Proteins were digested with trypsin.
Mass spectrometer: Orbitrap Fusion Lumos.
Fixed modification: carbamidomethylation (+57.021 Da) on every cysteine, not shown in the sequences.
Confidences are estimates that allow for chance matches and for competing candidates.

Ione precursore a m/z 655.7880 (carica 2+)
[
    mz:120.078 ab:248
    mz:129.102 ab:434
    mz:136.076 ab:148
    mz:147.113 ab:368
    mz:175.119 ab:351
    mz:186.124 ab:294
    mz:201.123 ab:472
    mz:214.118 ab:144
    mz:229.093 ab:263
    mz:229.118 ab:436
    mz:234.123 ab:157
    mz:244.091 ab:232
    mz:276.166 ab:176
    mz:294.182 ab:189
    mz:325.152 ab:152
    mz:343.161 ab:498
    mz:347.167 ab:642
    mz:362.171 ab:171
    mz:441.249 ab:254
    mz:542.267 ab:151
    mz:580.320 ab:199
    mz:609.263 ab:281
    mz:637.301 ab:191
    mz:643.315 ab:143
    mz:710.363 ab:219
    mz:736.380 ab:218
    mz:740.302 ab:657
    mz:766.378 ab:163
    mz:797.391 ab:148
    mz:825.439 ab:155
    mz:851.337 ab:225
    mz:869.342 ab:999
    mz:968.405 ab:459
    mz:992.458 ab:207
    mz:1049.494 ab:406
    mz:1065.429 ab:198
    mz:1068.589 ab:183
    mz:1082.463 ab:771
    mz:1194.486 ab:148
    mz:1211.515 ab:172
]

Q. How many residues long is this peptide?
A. 11 amino acid residues.

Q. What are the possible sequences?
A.
1. VENVEMFDGDR: 99%

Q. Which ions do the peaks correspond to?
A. 869.342 = y7, 1082.463 = y9, 740.302 = y6, 347.167 = y3, 343.161 = b3, 201.123 = a2, 968.405 = y8, 229.118 = b2, 175.119 = y1, 186.124 = internal NV-CO, 609.263 = y5, 120.078 = imm. F, 244.091 = internal EN, 851.337 = y7-H2O, 1065.429 = y9-NH3, 325.152 = b3-H2O, 214.118 = internal NV

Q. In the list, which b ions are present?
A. b2 and b3.

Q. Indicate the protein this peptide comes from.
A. Phosphotransferase (g.27757, A0A1B6F4G1, Cuerna arida), residues 265 to 275; number of other genes with the same peptide: 3.

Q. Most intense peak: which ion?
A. Assignment for m/z 869.342: y7, i.e. the last 7 residues (EMFDGDR), charge 1+.

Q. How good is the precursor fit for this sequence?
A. Expected m/z 655.7877; deviation +0.4 ppm.